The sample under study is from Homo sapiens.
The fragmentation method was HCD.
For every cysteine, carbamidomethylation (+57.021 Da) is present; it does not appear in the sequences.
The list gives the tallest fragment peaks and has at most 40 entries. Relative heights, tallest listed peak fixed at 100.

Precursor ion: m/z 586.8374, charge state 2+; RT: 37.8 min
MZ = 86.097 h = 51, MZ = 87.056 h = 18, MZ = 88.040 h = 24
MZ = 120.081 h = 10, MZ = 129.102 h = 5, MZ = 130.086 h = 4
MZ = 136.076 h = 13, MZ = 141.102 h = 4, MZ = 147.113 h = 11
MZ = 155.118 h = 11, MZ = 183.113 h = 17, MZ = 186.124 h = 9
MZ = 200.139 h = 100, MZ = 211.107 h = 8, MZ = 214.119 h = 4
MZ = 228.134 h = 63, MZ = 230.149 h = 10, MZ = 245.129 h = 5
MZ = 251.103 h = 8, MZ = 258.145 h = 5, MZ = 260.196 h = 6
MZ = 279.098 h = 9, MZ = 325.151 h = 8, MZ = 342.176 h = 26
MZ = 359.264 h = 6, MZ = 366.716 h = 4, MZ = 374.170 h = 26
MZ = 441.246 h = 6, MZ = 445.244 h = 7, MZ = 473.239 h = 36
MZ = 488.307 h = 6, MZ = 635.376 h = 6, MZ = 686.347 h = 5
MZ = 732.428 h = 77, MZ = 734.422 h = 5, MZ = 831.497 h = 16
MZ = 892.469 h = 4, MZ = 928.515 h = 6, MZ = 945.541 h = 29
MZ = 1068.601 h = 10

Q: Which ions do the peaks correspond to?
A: a2 200.139, y6 732.428, b2 228.134, Imm-L/I 86.097, int VPFE 473.239, y8 945.541, int PFE 374.170, b3 342.176, a1 87.056, y7 831.497, y1 147.113, Imm-F 120.081, int NV-CO 186.124, b3-NH3 325.151, b2-NH3 211.107, y3 359.264, y4 488.307, y2 260.196, b4 441.246, y8-NH3 928.515, y5 635.376, y1-H2O 129.102, int PF 245.129, int NV 214.119, y6++ 366.716, y1-NH3 130.086

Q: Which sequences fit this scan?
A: NLNVPFEVIK (99%)

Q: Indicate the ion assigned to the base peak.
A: m/z: 200.139 | Ion: a2 | Description: the first 2 residues (NL), charge 1+, minus CO

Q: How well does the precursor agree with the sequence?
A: Error in ppm: +0.1 (calculated m/z 586.8373).

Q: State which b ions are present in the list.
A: b2, b3 and b4.

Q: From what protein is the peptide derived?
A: GTP:AMP phosphotransferase AK3, mitochondrial (AK3, Q9UIJ7), residues 113 to 122.